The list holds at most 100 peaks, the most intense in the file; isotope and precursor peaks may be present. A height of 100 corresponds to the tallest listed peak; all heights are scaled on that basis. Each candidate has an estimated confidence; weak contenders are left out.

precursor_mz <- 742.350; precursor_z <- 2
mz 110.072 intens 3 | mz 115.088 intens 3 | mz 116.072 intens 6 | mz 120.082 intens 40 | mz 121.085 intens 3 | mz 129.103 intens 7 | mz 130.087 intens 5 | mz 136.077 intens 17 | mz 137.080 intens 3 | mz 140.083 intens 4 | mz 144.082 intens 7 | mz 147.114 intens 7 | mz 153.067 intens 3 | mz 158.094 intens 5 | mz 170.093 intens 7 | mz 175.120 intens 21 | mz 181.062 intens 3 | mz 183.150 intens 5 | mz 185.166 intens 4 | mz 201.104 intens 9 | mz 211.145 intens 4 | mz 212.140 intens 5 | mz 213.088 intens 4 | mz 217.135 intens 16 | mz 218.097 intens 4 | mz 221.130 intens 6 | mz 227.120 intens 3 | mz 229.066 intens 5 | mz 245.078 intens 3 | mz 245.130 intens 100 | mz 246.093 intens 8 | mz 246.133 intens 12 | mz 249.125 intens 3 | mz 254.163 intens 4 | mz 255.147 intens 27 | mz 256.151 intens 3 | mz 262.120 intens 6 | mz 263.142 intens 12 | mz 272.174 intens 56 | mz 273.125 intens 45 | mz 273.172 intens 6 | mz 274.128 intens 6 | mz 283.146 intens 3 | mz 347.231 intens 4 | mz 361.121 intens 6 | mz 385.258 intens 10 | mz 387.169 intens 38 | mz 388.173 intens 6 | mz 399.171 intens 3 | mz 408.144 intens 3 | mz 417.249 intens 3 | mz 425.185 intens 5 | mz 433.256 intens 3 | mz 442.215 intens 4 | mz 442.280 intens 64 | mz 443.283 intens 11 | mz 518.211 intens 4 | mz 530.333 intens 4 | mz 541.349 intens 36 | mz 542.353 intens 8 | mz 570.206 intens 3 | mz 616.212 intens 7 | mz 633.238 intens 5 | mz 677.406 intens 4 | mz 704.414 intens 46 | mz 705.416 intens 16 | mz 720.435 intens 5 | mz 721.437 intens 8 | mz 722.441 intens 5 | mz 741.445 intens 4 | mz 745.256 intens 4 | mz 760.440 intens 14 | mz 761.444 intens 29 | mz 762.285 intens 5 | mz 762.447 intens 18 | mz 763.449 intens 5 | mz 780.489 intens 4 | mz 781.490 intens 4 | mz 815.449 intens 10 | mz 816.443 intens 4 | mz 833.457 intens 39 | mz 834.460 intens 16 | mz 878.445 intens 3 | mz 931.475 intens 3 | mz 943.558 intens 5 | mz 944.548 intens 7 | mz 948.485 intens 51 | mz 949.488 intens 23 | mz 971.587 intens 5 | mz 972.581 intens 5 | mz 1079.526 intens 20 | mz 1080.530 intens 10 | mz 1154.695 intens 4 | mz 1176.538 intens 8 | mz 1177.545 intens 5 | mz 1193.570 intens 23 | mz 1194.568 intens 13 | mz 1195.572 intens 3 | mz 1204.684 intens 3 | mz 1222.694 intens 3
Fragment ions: y1 +R at 175.120, y2 +P at 272.174, y3 +L at 385.258, y4 +G at 442.280, y5 +V at 541.349, y6 +Y at 704.414, y7 +E at 833.457, y8 +D at 948.485, y9 +M at 1079.526, y10 +N at 1193.570, y1-NH3 at 158.094, y2-H2O at 254.163, y2-NH3 at 255.147, y7-H2O at 815.449, y10-NH3 at 1176.538, b2-H2O at 273.125, b3-H2O at 387.169, b4-H2O at 518.211, b5-H2O at 633.238, b6-H2O at 762.285, a1 at 116.072, a2 at 263.142, int. LP-CO at 183.150, int. LP at 211.145, int. NM-CO at 218.097, int. DE at 245.078, int. NM at 246.093, int. FN at 262.120, int. NMD at 361.121, int. DEY at 408.144, imm. F at 120.082, imm. Y at 136.077, imm. F iso1 at 121.085, imm. Y iso1 at 137.080, y2-NH3 iso1 at 256.151, b2-H2O iso1 at 274.128, b3-H2O iso1 at 388.173, y4 iso1 at 443.283, y5 iso1 at 542.353, y6 iso1 at 705.416, y7 iso1 at 834.460, y8 iso1 at 949.488, y9 iso1 at 1080.530, y10-NH3 iso1 at 1177.545, y10 iso1 at 1194.568, y10 iso2 at 1195.572
Best candidate: (ac)-TFNMDEYVGLPR
Certainty: near certain
Formula: C66H98N16O21S
Theoretical neutral mass: 1482.6813 Da
Share of listed intensity explained: 65%
Bond coverage: 10 of 11
Residues whose order the peaks leave open: T1-F2

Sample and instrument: The origin of the sample is Homo sapiens. The peptides result from digestion with trypsin. Which fragmentation method? HCD.